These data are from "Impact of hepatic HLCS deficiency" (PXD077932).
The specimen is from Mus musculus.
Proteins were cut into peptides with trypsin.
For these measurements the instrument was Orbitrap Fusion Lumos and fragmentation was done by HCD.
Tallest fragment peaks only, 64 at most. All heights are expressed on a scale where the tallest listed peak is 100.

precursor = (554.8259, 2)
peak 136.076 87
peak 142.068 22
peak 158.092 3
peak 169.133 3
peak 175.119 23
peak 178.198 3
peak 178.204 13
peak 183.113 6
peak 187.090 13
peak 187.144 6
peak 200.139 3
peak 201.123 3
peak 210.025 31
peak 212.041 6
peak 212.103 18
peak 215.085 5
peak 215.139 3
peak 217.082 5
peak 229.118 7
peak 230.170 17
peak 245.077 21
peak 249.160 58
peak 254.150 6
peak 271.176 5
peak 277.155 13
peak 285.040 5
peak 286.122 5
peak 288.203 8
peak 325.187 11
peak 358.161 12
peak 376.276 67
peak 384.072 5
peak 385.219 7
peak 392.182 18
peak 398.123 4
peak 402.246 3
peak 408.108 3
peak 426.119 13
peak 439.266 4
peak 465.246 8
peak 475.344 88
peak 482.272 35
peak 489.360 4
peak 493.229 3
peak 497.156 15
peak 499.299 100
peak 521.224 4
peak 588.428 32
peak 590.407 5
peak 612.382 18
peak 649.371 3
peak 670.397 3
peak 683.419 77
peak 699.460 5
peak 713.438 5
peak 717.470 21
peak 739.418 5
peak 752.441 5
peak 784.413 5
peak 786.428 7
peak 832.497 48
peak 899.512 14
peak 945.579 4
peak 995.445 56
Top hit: YLDEIVK[TMT6plex], probability 99%
Monoisotopic mass: 1107.6379 Da
Explained intensity: 43%
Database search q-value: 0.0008
Protein's organism: Mus musculus
Matched peaks:
- Y immonium, 136.076
- cleaved tag, 230.170
- a2, 249.160
- b2, 277.155
- internal-LDE, 358.161
- y1, 376.276
- b3, 392.182
- y2, 475.344
- a4, 493.229
- b4, 521.224
- y3, 588.428
- y4-H2O, 699.460
- y4, 717.470
- y5, 832.497
- y6, 945.579